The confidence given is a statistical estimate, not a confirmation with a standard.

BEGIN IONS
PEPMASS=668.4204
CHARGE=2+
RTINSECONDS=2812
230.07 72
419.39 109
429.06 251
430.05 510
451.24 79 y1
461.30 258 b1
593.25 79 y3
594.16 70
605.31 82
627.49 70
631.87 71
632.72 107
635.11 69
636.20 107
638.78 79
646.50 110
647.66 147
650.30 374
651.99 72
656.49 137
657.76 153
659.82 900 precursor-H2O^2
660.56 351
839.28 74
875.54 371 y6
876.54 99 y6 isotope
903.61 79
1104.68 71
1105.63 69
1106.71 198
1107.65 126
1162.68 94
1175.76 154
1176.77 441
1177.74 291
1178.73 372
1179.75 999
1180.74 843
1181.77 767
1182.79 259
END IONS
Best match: (tmtpro)-RPGQAAK(tmtpro)
Probability correct: 0.75
Other possibilities: anything else (confidence 0.25)
Measured neutral mass: 1334.826 Da

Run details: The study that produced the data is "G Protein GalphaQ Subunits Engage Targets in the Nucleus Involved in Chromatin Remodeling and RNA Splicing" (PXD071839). The sample comes from Homo sapiens. Sample conditions: strain: HEK293A; material: cells; extract: streptavidin pulldown of biotinylated proteins; multiplexed conditions: Galphaq(Q209L)-TurboID, Galphaq(wild type)-TurboID, TurboID-CaaX control. The digest was prepared with trypsin. Fragmentation: CID; instrument: Orbitrap Fusion. Fragments were measured at unit resolution, so match them within 0.5 m/z.